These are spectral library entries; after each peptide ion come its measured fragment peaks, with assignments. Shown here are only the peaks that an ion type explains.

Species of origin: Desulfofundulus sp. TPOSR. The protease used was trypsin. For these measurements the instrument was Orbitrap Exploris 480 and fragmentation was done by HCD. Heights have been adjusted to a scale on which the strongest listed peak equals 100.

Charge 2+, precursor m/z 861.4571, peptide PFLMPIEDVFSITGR
```
217.135[18] a2,
245.130[49] b2,
333.185[4] y3,
358.213[60] b3,
461.261[8] a4,
489.252[7] b4,
617.331[7] y11(2+),
682.861[5] y12(2+),
779.444[7] y7,
1023.517[9] y9,
1136.577[4] y10,
1233.654[100] y11,
1364.707[13] y12,
1477.746[15] y13
```
P(correct): 99%

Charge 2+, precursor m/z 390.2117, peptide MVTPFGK
```
104.053[48] immonium M,
120.081[10] immonium F,
129.102[13] y1-H2O,
147.113[5] y1,
171.114[6] int(TP-CO),
186.123[3] y2-H2O,
199.108[6] int(TP),
201.125[6] int(VT),
203.122[100] a2,
204.137[17] y2,
217.133[5] int(PF-CO),
224.635[3] y4(2+),
231.117[19] b2,
245.129[5] int(PF),
328.169[4] int(TPF-H2O),
332.166[3] b3,
346.176[7] int(TPF),
351.204[17] y3,
403.200[5] int(TPFG),
430.245[4] y4-H2O,
448.257[62] y4,
531.293[17] y5-H2O,
549.304[62] y5,
630.361[10] y6-H2O,
648.374[27] y6
```
P(correct): 99%